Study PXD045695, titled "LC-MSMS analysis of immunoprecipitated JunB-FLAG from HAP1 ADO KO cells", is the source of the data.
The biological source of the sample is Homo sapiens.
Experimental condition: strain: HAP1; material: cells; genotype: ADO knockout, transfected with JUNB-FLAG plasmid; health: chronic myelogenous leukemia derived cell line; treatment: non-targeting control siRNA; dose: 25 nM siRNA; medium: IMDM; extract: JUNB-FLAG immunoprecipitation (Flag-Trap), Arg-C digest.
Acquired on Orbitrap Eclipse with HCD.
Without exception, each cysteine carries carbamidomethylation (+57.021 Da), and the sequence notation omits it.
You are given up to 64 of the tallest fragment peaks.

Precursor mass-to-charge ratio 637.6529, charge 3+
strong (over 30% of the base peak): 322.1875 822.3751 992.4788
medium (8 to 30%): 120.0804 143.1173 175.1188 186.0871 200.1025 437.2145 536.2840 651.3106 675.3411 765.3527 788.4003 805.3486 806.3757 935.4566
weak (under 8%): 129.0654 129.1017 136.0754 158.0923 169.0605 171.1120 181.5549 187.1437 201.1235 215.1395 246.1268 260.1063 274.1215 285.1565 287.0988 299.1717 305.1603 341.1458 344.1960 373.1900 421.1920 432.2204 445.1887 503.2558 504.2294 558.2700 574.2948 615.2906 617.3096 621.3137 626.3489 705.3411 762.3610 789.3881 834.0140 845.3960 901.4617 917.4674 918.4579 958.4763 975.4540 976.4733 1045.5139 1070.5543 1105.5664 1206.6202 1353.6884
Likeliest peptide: GQVCIFTIGIGNDVDFR (0.99)
Modifications: only the fixed ones | Formula: C84H131N23O26S | Calculated mass: 1909.9356 Da | Bonds covered: 15 of 16 | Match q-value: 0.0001 | Protein: Inter-alpha-trypsin inhibitor heavy chain H5 (ITIH5, Q86UX2) | Position in protein: 429-445 | Species: Homo sapiens | Order not shown by the fragments: G1-Q2
Annotation: imm. F = 120.0804 | IG-CO internal = 143.1173 | a2 = 158.0923 | b2-NH3 = 169.0605 | IG internal = 171.1120 | y1 = 175.1188 | b2 = 186.0871 | TI-CO internal = 187.1437 | TI internal = 215.1395 | CI-CO internal = 246.1268 | VC internal = 260.1063 | CI internal = 274.1215 | b3 = 285.1565 | GND internal = 287.0988 | y2-NH3 = 305.1603 | y2 = 322.1875 | VCI internal = 373.1900 | CIF internal = 421.1920 | y3 = 437.2145 | b4 = 445.1887 | y4 = 536.2840 | b5 = 558.2700 | y5 = 651.3106 | b6 = 705.3411 | y6 = 765.3527 | y7-NH3 = 805.3486 | y7 = 822.3751 | b8-H2O = 901.4617 | y16-H2O²⁺ = 918.4579 | y8 = 935.4566 | b9-H2O = 958.4763 | y9-NH3 = 975.4540 | y9 = 992.4788 | y10 = 1105.5664 | y11 = 1206.6202 | y12 = 1353.6884